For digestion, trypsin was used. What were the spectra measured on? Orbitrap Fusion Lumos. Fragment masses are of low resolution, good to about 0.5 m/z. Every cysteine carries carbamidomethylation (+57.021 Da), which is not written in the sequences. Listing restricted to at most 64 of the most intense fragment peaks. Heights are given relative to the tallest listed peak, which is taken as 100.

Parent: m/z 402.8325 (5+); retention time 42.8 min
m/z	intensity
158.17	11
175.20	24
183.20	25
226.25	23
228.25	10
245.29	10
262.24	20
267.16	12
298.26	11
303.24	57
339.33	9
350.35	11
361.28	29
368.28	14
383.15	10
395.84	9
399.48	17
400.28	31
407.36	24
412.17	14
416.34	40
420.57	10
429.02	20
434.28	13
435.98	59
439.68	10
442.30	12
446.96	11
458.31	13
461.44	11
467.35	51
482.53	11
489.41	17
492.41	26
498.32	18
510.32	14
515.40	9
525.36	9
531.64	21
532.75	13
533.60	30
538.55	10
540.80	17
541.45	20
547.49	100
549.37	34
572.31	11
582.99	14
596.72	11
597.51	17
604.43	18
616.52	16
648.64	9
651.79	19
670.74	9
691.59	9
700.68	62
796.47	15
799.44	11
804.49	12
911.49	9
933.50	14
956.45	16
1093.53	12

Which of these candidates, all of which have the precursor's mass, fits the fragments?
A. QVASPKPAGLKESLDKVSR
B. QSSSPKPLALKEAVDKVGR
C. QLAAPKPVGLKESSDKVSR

Answer: A, QVASPKPAGLKESLDKVSR. Compare the matched b and y ions: 15 for A, 5 for B and 13 for C.

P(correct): 99%
Peak annotations:
| m/z | ion |
|---|---|
| 158.17 | y1-NH3 |
| 175.20 | y1 |
| 228.25 | b2 |
| 245.29 | y4^2+ or y2-NH3 |
| 262.24 | y2 |
| 361.28 | y3 |
| 368.28 | b4-H2O |
| 399.48 | precursor-H2O^5+ |
| 467.35 | y13^3+ or y8^2+ |
| 489.41 | y4 |
| 510.32 | y14^3+ |
| 531.64 | y9^2+ |
| 604.43 | y5 |
| 616.52 | y11^2+ |
| 651.79 | y12^2+ |
| 700.68 | y13^2+ |
| 804.49 | y7 |
| 933.50 | y8 |